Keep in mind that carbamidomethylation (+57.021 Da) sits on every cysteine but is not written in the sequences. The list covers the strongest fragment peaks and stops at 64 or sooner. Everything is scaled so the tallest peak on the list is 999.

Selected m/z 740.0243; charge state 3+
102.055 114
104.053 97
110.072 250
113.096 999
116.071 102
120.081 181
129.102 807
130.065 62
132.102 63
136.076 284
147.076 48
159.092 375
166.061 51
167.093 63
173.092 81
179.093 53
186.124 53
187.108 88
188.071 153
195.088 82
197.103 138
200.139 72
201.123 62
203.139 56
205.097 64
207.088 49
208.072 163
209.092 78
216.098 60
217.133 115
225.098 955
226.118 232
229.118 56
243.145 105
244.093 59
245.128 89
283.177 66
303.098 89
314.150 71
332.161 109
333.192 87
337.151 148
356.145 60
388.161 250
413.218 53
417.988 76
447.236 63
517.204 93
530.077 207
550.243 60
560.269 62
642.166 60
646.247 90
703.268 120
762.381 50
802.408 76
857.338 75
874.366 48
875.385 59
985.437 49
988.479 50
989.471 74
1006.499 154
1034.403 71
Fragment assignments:
| m/z | ion |
|---|---|
| 102.055 | imm E |
| 110.072 | imm H |
| 120.081 | imm F |
| 136.076 | imm Y |
| 159.092 | imm W |
| 197.103 | a2+ |
| 205.097 | y1+ |
| 207.088 | b2-H2O+ |
| 225.098 | b2+ |
| 283.177 | int. PGK |
| 314.150 | int. PFS-H2O |
| 332.161 | int. PFS |
| 333.192 | y2+ |
| 388.161 | b3+ |
| 447.236 | y3+ |
| 517.204 | b4+ |
| 550.243 | b10++ |
| 560.269 | int. PFSVE |
| 646.247 | b5+ |
| 703.268 | b6+ |
| 762.381 | y6+ |
| 857.338 | b8+ |
| 985.437 | b9+ |
| 989.471 | y8-NH3+ |
| 1006.499 | y8+ |
Possible identities:
1. SHYEEGPGKNLPFSVENKW (99%)
Chemical formula: C101H144N26O31; Precursor error: +0.9 ppm; Bonds covered: 13 of 18; Source protein: Cytochrome c oxidase subunit 7C, mitochondrial (COX7C, P15954); Position in protein: 17-35; Precursor neutral mass: 2217.051 Da; Order not shown by the fragments: S1-H2, P7-G8, P12-F13, S14-E16

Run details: The sample was sourced from Homo sapiens. Experimental condition: strain: EBV-transformed B-lymphoblastoid cell line; material: cells; medium: RPMI with 10% fetal calf serum; extract: HLA-DQ bound peptides, anti-DQ affinity purification and acid elution; method: nano-LC C18, Q Exactive data-dependent acquisition, positive mode. Fragmentation by HCD.